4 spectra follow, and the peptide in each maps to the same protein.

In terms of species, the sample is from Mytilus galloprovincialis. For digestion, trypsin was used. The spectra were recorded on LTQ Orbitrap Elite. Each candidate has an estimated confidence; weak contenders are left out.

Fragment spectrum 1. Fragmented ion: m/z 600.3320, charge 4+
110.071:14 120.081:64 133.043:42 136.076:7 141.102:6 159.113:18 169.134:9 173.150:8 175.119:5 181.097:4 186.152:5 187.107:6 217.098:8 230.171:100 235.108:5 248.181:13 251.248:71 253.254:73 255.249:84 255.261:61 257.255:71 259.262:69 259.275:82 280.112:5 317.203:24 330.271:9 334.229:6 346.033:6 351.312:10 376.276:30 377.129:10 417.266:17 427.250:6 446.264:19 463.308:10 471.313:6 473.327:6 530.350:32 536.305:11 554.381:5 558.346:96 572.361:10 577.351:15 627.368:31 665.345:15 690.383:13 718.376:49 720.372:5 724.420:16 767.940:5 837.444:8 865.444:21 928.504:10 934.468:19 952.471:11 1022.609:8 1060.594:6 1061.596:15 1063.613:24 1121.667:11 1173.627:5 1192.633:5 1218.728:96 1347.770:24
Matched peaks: 376.28 [y(1)] | 536.31 [y(2)] | 665.35 [y(3)] | 1022.61 [y(4)] | 1121.67 [y(5)] | 1218.73 [y(6)] | 1347.77 [y(7)] | 317.20 [b(1)] | 558.35 [b(3)] | 718.38 [b(4)] | 865.44 [b(5)] | 952.47 [b(6)] | 427.25 [b(2)-H2O] | 934.47 [b(6)-H2O] | 417.27 [a(2)] | 530.35 [a(3)] | 690.38 [a(4)] | 837.44 [a(5)] | 120.08 [imm. F] | 133.04 [imm. C(cam)] | 230.17 [whole tag]
Possible sequences:
* [TMT6plex]-SQIC[Carbamidomethyl]FSVEPVK[TMT6plex]EC[Carbamidomethyl]K[TMT6plex] - very strong

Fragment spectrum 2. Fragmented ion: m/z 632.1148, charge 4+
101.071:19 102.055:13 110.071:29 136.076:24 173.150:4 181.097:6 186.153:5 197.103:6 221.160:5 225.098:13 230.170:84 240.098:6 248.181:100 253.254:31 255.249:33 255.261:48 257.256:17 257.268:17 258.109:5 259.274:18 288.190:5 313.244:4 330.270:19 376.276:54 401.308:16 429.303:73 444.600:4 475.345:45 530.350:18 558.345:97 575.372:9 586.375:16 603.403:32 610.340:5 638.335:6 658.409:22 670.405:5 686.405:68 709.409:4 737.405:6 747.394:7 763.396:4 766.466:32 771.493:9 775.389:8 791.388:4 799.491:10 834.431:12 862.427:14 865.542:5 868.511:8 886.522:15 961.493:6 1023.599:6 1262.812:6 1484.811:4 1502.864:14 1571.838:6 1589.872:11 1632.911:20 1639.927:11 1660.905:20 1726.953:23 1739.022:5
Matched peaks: 376.28 [y(1)] | 475.35 [y(2)] | 603.40 [y(3)] | 766.47 [y(4)] | 865.54 [y(5)] | 1023.60 [y(7)] | 558.35 [b(6)²⁺] | 1589.87 [b(10)] | 1660.91 [b(11)] | 586.38 [y(3)-NH3] | 961.49 [y(15)-NH3²⁺] | 1632.91 [a(11)] | 101.07 [imm. Q] | 102.06 [imm. E] | 110.07 [imm. H] | 136.08 [imm. Y] | 230.17 [whole tag]
Possible sequences:
* [TMT6plex]-K[TMT6plex]AEQISHYSSAVYQVK[TMT6plex] - strong

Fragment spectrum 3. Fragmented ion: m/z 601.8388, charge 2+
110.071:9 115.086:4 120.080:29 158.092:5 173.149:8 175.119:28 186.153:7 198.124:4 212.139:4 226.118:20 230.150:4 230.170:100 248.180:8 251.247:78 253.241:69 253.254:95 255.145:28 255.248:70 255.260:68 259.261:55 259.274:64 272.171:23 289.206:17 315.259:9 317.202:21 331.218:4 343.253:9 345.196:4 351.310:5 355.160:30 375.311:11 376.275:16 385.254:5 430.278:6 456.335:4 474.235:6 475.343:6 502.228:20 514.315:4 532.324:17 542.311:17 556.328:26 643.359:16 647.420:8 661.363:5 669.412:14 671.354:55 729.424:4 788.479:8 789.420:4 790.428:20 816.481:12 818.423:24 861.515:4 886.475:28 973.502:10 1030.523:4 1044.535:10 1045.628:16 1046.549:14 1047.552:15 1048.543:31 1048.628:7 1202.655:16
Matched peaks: 175.12 [y(1)] | 272.17 [y(2)] | 385.25 [y(3)] | 532.32 [y(4)] | 661.36 [y(5)] | 789.42 [y(6)] | 886.48 [y(7)] | 317.20 [b(1)] | 542.31 [b(3)] | 671.35 [b(4)] | 818.42 [b(5)] | 158.09 [y(1)-NH3] | 255.15 [y(2)-NH3] | 643.36 [y(5)-H2O] | 289.21 [a(1)] | 514.32 [a(3)] | 790.43 [a(5)] | 355.16 [int. PQE] | 502.23 [int. PQEF] | 120.08 [imm. F] | 230.17 [whole tag]
Possible sequences:
* [TMT6plex]-SPQEFIPR - very strong

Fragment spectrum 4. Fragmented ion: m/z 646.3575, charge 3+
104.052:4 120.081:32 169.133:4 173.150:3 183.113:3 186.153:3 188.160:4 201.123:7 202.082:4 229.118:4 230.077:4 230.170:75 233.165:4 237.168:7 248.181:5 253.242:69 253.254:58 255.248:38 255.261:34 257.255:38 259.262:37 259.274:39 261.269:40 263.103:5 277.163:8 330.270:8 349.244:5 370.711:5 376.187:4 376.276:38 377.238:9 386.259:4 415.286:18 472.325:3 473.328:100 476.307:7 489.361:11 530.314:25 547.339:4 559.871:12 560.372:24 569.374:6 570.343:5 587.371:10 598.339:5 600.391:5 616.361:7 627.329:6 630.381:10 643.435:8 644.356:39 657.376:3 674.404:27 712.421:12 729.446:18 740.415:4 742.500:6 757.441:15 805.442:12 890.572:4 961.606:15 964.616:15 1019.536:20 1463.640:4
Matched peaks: 376.28 [y(1)] | 473.33 [y(2)] | 237.17 [y(2)²⁺] | 587.37 [y(3)] | 674.40 [y(4)] | 805.44 [y(5)] | 415.29 [b(2)] | 530.31 [b(3)] | 644.36 [b(4)] | 757.44 [b(5)] | 1019.54 [b(7)] | 570.34 [y(3)-NH3] | 657.38 [y(4)-NH3] | 627.33 [b(4)-NH3] | 740.42 [b(5)-NH3] | 370.71 [b(5)-NH3²⁺] | 616.36 [a(4)] | 729.45 [a(5)] | 376.19 [int. LFD] | 104.05 [imm. M] | 120.08 [imm. F] | 230.17 [whole tag]
Possible sequences:
* GK[TMT6plex]DNLFDLMSNPK[TMT6plex] - very strong

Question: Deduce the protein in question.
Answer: Vitellogenin (MGAL_10B083961, A0A8B6F3S5).